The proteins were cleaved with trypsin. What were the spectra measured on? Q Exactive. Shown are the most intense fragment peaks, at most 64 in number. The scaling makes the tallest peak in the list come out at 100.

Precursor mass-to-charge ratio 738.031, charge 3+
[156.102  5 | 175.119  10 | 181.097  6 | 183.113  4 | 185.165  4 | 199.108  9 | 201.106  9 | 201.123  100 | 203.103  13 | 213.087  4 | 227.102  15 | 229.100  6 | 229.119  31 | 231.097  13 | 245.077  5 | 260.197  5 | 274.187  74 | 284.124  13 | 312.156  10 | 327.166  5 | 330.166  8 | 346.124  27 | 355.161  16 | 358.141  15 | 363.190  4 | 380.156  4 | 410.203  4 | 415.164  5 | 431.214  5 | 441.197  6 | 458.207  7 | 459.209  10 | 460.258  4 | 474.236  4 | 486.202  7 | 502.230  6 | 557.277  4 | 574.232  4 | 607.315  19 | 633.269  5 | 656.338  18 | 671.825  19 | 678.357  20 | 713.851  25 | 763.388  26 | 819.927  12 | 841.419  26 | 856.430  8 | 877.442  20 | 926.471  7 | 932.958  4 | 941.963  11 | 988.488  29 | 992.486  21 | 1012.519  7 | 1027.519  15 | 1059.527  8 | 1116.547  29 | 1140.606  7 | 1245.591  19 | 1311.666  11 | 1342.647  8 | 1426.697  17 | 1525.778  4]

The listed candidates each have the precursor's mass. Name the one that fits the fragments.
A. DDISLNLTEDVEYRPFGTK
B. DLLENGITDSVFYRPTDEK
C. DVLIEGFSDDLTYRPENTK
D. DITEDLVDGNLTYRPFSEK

D. Matched b and y ion counts: 0 for A, 3 for B, 0 for C and 19 for D.

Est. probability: 0.99
Labelled peaks:
mz,ion
201.123,a2
203.103,TE-CO internal
213.087,TE-H2O internal
229.119,b2
231.097,TE internal
245.077,ED internal
312.156,b3-H2O
330.166,b3
346.124,TED internal
363.190,y3
431.214,a4
441.197,b4-H2O
459.209,b4
574.232,b5
607.315,y5
656.338,y11^2
713.851,y12^2
763.388,y13^2
819.927,y14^2
877.442,y15^2
926.471,y7
932.958,y16-H2O^2
941.963,y16^2
992.486,y17^2
1027.519,y8
1140.606,y9
1311.666,y11
1426.697,y12
1525.778,y13
Further peaks fit a co-eluting peptide: MPEGAFYAFADVR, 2+, precursor 737.35. Ions: y1 175.119, b2 229.100, y2 274.187, b3 358.141, b4 415.164, b5 486.202, b6 633.269, y6 678.357, y7 841.419, y8 988.488, y9 1059.527, y10 1116.547, y11 1245.591, y12 1342.647